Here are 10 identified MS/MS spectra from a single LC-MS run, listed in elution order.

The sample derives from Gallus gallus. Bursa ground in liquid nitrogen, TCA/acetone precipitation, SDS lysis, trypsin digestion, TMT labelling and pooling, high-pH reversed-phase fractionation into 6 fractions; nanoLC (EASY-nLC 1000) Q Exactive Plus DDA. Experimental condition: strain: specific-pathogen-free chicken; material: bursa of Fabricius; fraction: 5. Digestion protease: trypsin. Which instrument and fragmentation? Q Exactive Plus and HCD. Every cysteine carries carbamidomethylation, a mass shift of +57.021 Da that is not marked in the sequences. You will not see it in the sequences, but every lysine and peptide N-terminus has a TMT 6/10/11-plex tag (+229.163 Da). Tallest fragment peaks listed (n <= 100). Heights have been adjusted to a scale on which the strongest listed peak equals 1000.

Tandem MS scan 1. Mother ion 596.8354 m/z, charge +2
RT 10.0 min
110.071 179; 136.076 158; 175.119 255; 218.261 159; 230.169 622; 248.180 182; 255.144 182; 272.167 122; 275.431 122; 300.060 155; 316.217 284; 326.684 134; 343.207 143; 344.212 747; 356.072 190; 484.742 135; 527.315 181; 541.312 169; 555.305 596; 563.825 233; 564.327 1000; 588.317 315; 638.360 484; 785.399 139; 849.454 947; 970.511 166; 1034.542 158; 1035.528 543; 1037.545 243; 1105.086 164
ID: NPNPPTAPR
Chance of being right: 0.99
Next best: -
Fragment assignments: 175.119 y(1), 230.169 whole tag, 255.144 y(2)-NH3, 272.167 y(2), 316.217 a(1), 343.207 y(3), 344.212 b(1), 527.315 a(3), 541.312 y(5), 555.305 b(3), 588.317 parent-NH3++, 638.360 y(6), 849.454 y(8)

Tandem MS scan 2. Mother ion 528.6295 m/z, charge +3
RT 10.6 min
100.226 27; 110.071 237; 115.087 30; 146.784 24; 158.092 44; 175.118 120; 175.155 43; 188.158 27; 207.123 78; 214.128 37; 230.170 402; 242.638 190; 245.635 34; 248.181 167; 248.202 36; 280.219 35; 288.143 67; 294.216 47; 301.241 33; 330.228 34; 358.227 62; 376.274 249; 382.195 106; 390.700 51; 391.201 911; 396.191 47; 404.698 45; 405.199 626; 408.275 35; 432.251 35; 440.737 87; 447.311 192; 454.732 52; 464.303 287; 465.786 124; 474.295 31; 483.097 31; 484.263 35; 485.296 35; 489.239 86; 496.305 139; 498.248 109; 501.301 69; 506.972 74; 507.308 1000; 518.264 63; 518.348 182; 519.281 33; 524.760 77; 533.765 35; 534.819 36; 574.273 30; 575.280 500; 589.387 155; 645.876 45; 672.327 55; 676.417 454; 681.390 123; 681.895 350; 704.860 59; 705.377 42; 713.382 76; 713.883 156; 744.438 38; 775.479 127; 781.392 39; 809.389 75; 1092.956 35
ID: QCGPHVSAAAK
Chance of being right: 0.99
Next best: -
Fragment assignments: 110.071 imm. H, 230.170 whole tag, 358.227 b(1), 376.274 y(1), 396.191 b(5)-H2O++, 405.199 b(5)++, 447.311 y(2), 454.732 b(6)++, 489.239 b(7)-H2O++, 498.248 b(7)++, 518.348 y(3), 524.760 b(8)-H2O++, 533.765 b(8)++, 575.280 b(3), 589.387 y(4), 672.327 b(4), 676.417 y(5), 775.479 y(6), 781.392 a(5), 809.389 b(5)

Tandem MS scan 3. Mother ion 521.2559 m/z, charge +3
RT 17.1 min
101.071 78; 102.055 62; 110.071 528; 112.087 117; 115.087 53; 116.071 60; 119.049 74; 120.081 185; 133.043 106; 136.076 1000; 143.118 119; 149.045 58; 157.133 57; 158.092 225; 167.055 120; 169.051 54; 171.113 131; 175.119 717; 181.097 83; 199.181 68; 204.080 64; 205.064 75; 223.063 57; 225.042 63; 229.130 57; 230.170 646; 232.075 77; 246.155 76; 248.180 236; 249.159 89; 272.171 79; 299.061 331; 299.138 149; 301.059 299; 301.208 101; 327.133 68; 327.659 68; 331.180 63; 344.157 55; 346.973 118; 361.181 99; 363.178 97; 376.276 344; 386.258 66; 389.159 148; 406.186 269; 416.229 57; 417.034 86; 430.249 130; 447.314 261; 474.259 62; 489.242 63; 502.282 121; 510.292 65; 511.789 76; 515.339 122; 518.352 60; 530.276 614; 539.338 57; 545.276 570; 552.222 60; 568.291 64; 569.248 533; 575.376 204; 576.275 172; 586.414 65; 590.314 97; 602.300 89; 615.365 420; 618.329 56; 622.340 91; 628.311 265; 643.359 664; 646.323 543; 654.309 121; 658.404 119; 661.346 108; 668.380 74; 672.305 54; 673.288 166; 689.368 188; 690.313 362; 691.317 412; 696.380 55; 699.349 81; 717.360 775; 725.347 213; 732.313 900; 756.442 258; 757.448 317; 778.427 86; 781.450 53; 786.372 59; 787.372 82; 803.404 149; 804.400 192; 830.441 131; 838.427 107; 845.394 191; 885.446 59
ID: AEDTAIYYCAR
Chance of being right: 0.99
Next best: -
Fragment assignments: 102.055 imm. E, 112.087 imm. R-NH3, 133.043 imm. C(cam), 136.076 imm. Y, 158.092 y(1)-NH3, 175.119 y(1), 229.130 y(2)-NH3, 230.170 whole tag, 246.155 y(2), 301.208 b(1), 389.159 y(3)-NH3, 406.186 y(3), 430.249 b(2), 545.276 b(3), 552.222 y(4)-NH3, 569.248 y(4), 618.329 a(4), 628.311 b(4)-H2O, 646.323 b(4), 689.368 a(5), 699.349 b(5)-H2O, 717.360 b(5), 732.313 y(5), 830.441 b(6), 845.394 y(6)
Apparently also in the isolation window: GEGGILINSQGER/3 at m/z 520.28, with 361.181 y(3), 489.242 y(4), 530.276 b(4), 576.275 y(5), 643.359 b(5), 690.313 y(6), 756.442 b(6), 803.404 y(7)

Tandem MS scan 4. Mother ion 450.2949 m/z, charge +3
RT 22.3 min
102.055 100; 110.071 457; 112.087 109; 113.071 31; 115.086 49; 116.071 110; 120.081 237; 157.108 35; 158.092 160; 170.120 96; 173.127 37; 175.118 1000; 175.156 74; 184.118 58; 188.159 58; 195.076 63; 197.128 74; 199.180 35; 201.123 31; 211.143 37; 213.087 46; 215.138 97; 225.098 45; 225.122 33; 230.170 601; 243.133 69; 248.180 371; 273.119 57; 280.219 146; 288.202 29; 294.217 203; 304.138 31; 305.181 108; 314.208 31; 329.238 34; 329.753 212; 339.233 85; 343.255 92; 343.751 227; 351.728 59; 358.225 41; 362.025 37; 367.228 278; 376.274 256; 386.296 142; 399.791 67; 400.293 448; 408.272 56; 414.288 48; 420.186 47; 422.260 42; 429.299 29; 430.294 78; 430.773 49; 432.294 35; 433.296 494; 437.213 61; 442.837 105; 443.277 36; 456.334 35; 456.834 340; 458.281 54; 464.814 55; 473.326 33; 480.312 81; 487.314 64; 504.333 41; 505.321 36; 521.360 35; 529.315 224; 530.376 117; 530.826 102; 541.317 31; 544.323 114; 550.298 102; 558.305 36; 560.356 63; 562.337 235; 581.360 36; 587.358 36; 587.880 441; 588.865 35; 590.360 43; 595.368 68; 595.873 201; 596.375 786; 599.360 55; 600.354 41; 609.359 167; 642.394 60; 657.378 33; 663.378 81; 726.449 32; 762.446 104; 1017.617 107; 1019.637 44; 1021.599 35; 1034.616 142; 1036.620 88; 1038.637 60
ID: KVLIFDR
Chance of being right: 0.99
Next best: -
Fragment assignments: 112.087 imm. R-NH3, 120.081 imm. F, 157.108 y(1)-H2O, 158.092 y(1)-NH3, 175.118 y(1), 230.170 whole tag, 273.119 y(2)-NH3, 294.217 b(1)++, 343.751 b(2)++, 400.293 b(3)++, 420.186 y(3)-NH3, 437.213 y(3), 456.834 b(4)++, 521.360 b(5)-H2O++, 550.298 y(4), 587.880 b(6)++, 663.378 y(5), 762.446 y(6)

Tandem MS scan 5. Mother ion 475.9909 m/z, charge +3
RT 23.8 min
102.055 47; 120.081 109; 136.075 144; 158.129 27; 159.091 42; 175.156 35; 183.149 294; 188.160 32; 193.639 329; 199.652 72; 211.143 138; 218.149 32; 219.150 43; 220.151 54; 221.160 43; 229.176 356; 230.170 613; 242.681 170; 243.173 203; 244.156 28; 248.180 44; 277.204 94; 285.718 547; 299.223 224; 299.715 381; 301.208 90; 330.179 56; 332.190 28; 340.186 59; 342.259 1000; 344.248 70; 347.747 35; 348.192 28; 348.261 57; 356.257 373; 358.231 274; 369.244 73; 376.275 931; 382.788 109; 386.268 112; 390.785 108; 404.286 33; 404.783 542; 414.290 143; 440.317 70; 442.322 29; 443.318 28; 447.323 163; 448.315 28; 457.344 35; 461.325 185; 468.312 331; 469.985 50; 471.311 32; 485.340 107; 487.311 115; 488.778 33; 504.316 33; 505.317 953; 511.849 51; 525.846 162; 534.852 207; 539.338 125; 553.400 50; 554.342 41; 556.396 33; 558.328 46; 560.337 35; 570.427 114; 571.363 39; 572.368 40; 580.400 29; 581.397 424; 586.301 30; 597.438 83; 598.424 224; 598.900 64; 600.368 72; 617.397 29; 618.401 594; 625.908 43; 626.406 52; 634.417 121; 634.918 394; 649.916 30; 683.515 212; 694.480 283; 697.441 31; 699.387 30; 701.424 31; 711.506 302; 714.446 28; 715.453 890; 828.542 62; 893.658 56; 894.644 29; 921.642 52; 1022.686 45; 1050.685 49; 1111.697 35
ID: RVILPLEK
Chance of being right: 0.99
Next best: -
Fragment assignments: 102.055 imm. E, 183.149 internal LP-CO, 193.639 b(1)++, 211.143 internal LP, 230.170 whole tag, 243.173 b(2)++, 244.156 y(2)-H2O++, 299.715 b(3)++, 340.186 internal PLE, 347.747 b(4)-NH3++, 356.257 b(4)++, 358.231 y(4)++, 376.275 y(1), 386.268 b(1), 404.783 b(5)++, 457.344 a(2), 461.325 b(6)++, 468.312 b(2)-NH3, 469.985 parent-H2O+++, 471.311 y(6)++, 485.340 b(2), 487.311 y(2)-H2O, 505.317 y(2), 511.849 y(7)-H2O++, 525.846 b(7)++, 570.427 a(3), 581.397 b(3)-NH3, 598.424 b(3), 618.401 y(3), 683.515 a(4), 694.480 b(4)-NH3, 697.441 y(4)-H2O, 711.506 b(4), 715.453 y(4), 828.542 y(5), 921.642 b(6), 1022.686 y(7)-H2O, 1050.685 b(7)

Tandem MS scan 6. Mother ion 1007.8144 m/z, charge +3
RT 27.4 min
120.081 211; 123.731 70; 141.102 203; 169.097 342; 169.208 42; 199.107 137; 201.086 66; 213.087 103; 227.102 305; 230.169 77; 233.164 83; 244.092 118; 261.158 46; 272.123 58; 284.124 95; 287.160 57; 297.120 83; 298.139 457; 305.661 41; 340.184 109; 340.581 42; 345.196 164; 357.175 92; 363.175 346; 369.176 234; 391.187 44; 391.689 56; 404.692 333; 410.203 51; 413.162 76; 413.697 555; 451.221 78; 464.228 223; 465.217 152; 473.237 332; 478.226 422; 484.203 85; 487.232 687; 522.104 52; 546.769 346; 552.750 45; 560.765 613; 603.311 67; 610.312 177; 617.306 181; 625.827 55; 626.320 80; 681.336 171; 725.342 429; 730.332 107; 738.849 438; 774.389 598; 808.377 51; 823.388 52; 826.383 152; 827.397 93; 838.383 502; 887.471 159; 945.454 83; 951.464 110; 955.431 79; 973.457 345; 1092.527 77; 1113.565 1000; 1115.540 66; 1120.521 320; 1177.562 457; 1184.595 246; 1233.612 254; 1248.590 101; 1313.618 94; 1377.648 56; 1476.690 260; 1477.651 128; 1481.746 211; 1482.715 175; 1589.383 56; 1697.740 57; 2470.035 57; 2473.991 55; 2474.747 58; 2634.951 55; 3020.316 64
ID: DQHDTFFLQDPAEAPELPANYM(+15.99)AR
Chance of being right: 0.99
Next best: -
Fragment assignments: 120.081 imm. F, 141.102 internal PA-CO, 169.097 internal PA, 199.107 internal PE-CO, 201.086 internal AE, 213.087 internal DP, 227.102 internal PE, 230.169 whole tag, 233.164 internal FL-CO, 244.092 internal QD, 261.158 internal FL, 272.123 internal AEA, 284.124 internal DPA, 298.139 internal PAE, 305.661 b(3)++, 340.184 internal PEL, 345.196 b(1), 357.175 internal LQD, 363.175 b(4)++, 369.176 internal PAEA, 404.692 b(5)-H2O++, 413.697 b(5)++, 478.226 b(6)-H2O++, 487.232 b(6)++, 560.765 b(7)++, 610.312 b(3), 617.306 b(8)++, 681.336 b(9)++, 725.342 b(4), 730.332 b(10)-NH3++, 738.849 b(10)++, 774.389 y(7)-CH4SO, 808.377 b(5)-H2O, 826.383 b(5), 838.383 y(7), 887.471 y(8)-CH4SO, 945.454 a(6), 951.464 y(8), 955.431 b(6)-H2O, 973.457 b(6), 1092.527 b(17)++, 1113.565 y(10)-CH4SO, 1120.521 b(7), 1177.562 y(10), 1184.595 y(11)-CH4SO, 1233.612 b(8), 1248.590 y(11), 1377.648 y(12), 1476.690 b(10)

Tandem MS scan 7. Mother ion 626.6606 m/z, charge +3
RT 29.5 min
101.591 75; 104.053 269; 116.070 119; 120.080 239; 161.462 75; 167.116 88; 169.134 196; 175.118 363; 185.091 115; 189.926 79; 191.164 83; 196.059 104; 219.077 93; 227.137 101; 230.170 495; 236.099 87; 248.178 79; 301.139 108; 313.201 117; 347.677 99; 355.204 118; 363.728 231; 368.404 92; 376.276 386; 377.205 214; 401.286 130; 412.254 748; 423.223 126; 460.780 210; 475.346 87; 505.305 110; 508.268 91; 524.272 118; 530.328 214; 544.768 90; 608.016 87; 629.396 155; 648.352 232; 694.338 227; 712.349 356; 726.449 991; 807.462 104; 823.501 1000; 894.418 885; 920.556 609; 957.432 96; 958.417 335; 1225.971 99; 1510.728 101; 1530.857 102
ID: M(+15.99)FTSMDPPPVELIR
Chance of being right: 0.99
Next best: -
Fragment assignments: 104.053 imm. M, 120.080 imm. F, 175.118 y(1), 219.077 internal SM, 230.170 whole tag, 363.728 y(6)++, 377.205 b(1), 401.286 y(3), 412.254 y(7)++, 423.223 internal PPVE, 460.780 y(8)++, 524.272 b(2), 530.328 y(4), 629.396 y(5), 648.352 b(4)-CH4SO, 694.338 b(4)-H2O, 712.349 b(4), 726.449 y(6), 823.501 y(7), 894.418 b(6)-CH4SO, 920.556 y(8), 958.417 b(6)

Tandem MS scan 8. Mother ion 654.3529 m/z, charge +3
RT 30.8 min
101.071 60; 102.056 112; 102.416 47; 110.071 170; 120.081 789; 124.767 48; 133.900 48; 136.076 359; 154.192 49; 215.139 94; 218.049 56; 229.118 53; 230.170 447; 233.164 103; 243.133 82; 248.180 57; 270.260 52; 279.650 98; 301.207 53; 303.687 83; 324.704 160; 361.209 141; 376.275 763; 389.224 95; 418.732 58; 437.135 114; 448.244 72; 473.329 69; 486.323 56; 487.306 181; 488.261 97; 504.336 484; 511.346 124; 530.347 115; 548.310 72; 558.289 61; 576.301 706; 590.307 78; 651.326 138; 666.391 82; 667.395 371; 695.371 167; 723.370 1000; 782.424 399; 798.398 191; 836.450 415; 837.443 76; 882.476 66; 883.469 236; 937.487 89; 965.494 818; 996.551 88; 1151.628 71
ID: MSQFLELTDYQK
Chance of being right: 0.99
Next best: -
Fragment assignments: 101.071 imm. Q, 102.056 imm. E, 120.081 imm. F, 136.076 imm. Y, 215.139 internal LT, 230.170 whole tag, 243.133 internal LE, 361.209 b(1), 376.275 y(1), 448.244 b(2), 486.323 y(2)-H2O, 487.306 y(2)-NH3, 504.336 y(2), 548.310 a(3), 558.289 b(3)-H2O, 576.301 b(3), 667.395 y(3), 695.371 a(4), 723.370 b(4), 782.424 y(4), 836.450 b(5), 883.469 y(5), 965.494 b(6), 996.551 y(6)

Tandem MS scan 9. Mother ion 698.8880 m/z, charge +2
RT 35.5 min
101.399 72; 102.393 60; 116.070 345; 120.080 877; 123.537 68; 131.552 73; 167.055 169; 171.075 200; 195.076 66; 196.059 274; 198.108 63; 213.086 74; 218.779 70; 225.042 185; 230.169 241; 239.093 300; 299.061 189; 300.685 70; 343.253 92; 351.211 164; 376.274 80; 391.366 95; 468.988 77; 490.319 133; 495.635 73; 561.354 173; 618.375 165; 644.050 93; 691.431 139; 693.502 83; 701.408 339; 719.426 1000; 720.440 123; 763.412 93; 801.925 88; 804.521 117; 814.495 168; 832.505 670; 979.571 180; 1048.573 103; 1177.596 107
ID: LFAGTIFSTNP
Chance of being right: 0.99
Next best: -
Fragment assignments: 116.070 y(1), 120.080 imm. F, 213.086 y(2)-NH3, 230.169 whole tag, 343.253 b(1), 490.319 b(2), 561.354 b(3), 618.375 b(4), 691.431 a(5), 701.408 b(5)-H2O, 719.426 b(5), 814.495 b(6)-H2O, 832.505 b(6), 979.571 b(7)

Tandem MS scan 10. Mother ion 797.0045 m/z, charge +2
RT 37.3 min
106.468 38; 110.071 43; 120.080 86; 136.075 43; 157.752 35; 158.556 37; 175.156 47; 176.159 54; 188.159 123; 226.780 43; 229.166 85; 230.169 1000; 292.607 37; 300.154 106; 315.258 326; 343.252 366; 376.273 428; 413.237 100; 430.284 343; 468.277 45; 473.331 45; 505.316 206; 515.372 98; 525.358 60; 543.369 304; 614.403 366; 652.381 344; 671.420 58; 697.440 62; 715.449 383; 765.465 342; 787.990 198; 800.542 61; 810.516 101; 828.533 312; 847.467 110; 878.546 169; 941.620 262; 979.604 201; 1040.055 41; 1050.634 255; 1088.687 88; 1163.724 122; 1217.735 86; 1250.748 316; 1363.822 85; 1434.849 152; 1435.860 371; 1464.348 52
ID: ISLATLLFEK
Chance of being right: 0.99
Next best: -
Fragment assignments: 120.080 imm. F, 230.169 whole tag, 315.258 a(1), 343.252 b(1), 376.273 y(1), 430.284 b(2), 505.316 y(2), 515.372 a(3), 525.358 b(3)-H2O, 543.369 b(3), 614.403 b(4), 652.381 y(3), 697.440 b(5)-H2O, 715.449 b(5), 765.465 y(4), 787.990 parent-H2O++, 800.542 a(6), 810.516 b(6)-H2O, 828.533 b(6), 878.546 y(5), 941.620 b(7), 979.604 y(6), 1050.634 y(7), 1088.687 b(8), 1163.724 y(8), 1217.735 b(9), 1250.748 y(9)